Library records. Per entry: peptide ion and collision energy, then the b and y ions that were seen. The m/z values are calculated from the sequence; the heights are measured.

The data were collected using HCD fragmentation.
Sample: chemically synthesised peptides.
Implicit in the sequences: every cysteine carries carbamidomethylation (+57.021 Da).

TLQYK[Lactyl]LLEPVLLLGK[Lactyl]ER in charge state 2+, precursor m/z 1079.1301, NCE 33
175.119 65 y1
215.139 73 b2
304.162 23 y2
343.198 170 b3
504.278 17 y3
506.261 59 b4
561.299 103 y4
674.383 84 y5
706.377 52 b5
787.467 67 y6
819.461 46 b6
900.551 60 y7
932.545 18 b7
999.620 27 y8
1028.606 5 y16^2+
1061.588 5 b8
1096.672 999 y9
1225.715 395 y10
1338.799 478 y11
1451.883 358 y12
1651.999 120 y13
1653.983 43 b14
1815.063 69 y14

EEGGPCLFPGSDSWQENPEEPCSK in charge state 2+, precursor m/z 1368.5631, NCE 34
234.145 68 y2
259.092 51 b2
373.135 41 b4
394.175 90 y3
491.228 999 y4
620.271 75 y5
743.303 121 b7
749.313 32 y6
846.366 644 y7
890.371 101 b8
923.881 44 y16^2+
960.409 229 y8
1089.452 83 y9
1217.510 45 y10
1403.590 35 y11
1490.622 79 y12
1605.649 40 y13
1846.755 173 y16

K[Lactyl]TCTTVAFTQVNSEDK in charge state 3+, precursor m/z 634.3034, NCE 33
147.113 240 y1
262.140 328 y2
302.171 245 b2
391.182 103 y3
410.196 45 y7^2+
460.720 27 y8^2+
478.214 312 y4
592.257 778 y5
691.326 999 y6
755.864 114 b13^2+
819.384 519 y7
920.432 748 y8
1067.500 342 y9
1138.537 151 y10

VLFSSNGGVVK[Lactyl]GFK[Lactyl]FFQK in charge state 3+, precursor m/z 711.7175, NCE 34
147.113 326 y1
213.160 406 b2
275.171 149 y2
285.158 68 y4^2+
422.240 245 y3
569.308 295 y4
587.319 108 y8^2+
762.378 91 b8
769.424 220 y5
861.446 108 b9
916.493 154 y6
973.514 999 y7
1173.630 384 y8
1272.699 153 y9